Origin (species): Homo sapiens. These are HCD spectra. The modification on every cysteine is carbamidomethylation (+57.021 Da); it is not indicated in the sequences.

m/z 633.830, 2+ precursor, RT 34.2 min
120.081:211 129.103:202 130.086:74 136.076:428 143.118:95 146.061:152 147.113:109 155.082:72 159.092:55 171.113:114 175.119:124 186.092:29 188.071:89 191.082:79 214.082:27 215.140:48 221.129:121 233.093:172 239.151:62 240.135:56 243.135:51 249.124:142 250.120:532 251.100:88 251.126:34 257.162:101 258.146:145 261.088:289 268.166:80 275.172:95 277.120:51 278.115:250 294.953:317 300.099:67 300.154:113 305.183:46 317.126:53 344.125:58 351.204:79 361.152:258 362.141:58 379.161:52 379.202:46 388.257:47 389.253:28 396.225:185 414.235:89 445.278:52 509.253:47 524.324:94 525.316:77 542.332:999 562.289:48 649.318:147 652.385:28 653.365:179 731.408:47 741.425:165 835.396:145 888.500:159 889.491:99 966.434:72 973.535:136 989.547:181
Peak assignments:
| m/z | ion |
|---|---|
| 147.113 | y1 +K |
| 275.172 | y2 +Q |
| 388.257 | y3 +I |
| 445.278 | y4 +G |
| 542.332 | y5 +P |
| 741.425 | y7 +AQ |
| 888.500 | y8 +F |
| 989.547 | y9 +T |
| 278.115 | b2 +NY |
| 379.161 | b3 +T |
| 129.103 | y1-H2O |
| 130.086 | y1-NH3 |
| 257.162 | y2-H2O |
| 258.146 | y2-NH3 |
| 653.365 | y6-NH3 |
| 261.088 | b2-NH3 |
| 361.152 | b3-H2O |
| 250.120 | a2 |
| 143.118 | GI-CO internal |
| 155.082 | PG internal |
| 171.113 | GI internal |
| 221.129 | TF-CO internal |
| 249.124 | TF internal |
| 268.166 | PGI internal |
| 396.225 | QPGI internal |
| 120.081 | Imm-F |
| 136.076 | Imm-Y |
Top candidate: NYTFAQPGIQK
How sure: 0.99
Elemental formula: C58H87N15O17
Calculated mass: 1265.6404 Da
Matched intensity: 64%
Source protein: TBC1 domain family member 22B (TBC1D22B, Q9NU19)
Measured neutral mass: 1265.645 Da